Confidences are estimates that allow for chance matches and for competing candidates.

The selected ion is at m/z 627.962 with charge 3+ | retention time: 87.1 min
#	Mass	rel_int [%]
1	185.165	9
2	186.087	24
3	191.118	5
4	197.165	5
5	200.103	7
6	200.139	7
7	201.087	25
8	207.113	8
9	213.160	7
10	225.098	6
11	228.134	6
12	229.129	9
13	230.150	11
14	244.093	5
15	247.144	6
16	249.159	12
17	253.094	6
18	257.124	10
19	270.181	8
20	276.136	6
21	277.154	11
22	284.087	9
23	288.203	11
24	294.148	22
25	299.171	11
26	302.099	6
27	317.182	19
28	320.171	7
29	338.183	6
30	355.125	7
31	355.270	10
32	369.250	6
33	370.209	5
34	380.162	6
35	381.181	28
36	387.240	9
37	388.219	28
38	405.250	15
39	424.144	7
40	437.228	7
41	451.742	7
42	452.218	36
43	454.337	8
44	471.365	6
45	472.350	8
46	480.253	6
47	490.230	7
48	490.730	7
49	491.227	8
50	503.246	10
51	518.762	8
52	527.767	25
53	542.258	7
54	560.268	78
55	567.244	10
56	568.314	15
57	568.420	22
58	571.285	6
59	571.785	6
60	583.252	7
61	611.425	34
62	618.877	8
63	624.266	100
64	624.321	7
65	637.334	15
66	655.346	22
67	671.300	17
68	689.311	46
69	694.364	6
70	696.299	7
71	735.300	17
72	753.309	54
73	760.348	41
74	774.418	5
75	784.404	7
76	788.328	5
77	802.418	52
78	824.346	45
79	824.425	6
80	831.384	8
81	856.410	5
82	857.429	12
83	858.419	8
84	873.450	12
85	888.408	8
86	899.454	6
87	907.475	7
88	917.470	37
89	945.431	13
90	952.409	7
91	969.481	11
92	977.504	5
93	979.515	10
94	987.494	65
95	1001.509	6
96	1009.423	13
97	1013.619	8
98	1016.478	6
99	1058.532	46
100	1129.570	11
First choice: KYIYSFAGGAAEGDASM[Oxidation]K, 99%
Formula: C83H124N20O28S; Monoisotopic mass: 1880.8615 Da; Cleavages seen: 14 of 17; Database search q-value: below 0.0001; Measured neutral mass: 1880.864 Da
Annotated peaks: 624.266 = y_6, 560.268 = y_6-CH4SO, 987.494 = b_9, 753.309 = y_7, 802.418 = b_6, 1058.532 = b_10, 689.311 = y_7-CH4SO, 824.346 = y_8, 760.348 = y_8-CH4SO, 452.218 = y_4, 381.181 = y_3, 388.219 = b_3-NH3, 201.087 = AE internal, 186.087 = AGG internal, 294.148 = y_2, 655.346 = b_5, 317.182 = y_3-CH4SO, 735.300 = y_7-H2O, 405.250 = b_3, 637.334 = b_5-H2O, 568.314 = b_4, 945.431 = y_11-CH4SO, 1009.423 = y_11, 249.159 = YI-CO internal, 873.450 = b_7, 277.154 = YI internal, 230.150 = y_2-CH4SO, 969.481 = b_9-H2O, 1129.570 = b_11, 567.244 = y_5, 503.246 = y_5-CH4SO, 257.124 = AGGA internal, 387.240 = b_3-H2O, 284.087 = EGD-H2O internal, 888.408 = y_10-CH4SO, 831.384 = y_9-CH4SO, 437.228 = b_7 2+, 952.409 = y_10, 200.103 = GAA internal, 784.404 = b_6-H2O, 302.099 = EGD internal, 276.136 = y_2-H2O, 244.093 = GDA internal, 774.418 = a_6

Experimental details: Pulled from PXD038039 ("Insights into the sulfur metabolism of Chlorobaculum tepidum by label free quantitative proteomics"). In terms of species, the sample is from Chlorobaculum tepidum TLS. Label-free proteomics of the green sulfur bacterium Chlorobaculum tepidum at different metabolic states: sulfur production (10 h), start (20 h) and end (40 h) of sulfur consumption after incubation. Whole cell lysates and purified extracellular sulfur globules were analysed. Recorded for this sample: material: whole cell lysate; time: 20 hours post incubation. The enzyme used for digestion was trypsin. Fragmentation was done with HCD.